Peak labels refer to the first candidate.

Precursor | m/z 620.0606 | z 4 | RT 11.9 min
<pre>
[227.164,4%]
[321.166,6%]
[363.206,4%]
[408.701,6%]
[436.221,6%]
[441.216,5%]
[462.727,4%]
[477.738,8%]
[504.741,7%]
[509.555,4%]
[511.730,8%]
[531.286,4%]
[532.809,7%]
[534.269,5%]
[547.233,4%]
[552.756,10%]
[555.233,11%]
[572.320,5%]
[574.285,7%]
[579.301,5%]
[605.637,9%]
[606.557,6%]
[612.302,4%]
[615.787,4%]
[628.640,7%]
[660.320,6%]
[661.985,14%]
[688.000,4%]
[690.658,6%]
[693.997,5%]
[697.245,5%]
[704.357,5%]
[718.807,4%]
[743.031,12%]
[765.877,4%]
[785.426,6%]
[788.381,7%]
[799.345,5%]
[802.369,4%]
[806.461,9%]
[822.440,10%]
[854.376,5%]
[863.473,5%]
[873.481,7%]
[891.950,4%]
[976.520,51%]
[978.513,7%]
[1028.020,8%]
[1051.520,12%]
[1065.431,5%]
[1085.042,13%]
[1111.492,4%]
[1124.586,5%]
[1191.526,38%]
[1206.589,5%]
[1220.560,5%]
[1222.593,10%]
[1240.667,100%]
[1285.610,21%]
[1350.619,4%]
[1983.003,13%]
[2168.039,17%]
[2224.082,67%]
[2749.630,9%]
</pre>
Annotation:
y8	806.46
y9 +G	863.47
y10 +P[+15.9949]	976.52
y16^2+	765.88
y21	1983.00
y22^3+ +S	690.66
y24 +GP	2224.08
b7-H2O	534.27
Peptide: GPVGPSGPP[+15.9949]GKDGTSGHP[+15.9949]GPIGPP[+15.9949]GPR
Match probability: 25%
Could also be: something else (75%)

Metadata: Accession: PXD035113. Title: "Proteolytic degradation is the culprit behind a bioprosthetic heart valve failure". Organism: Homo sapiens. Peptides were produced with trypsin as the protease. MS used: maXis.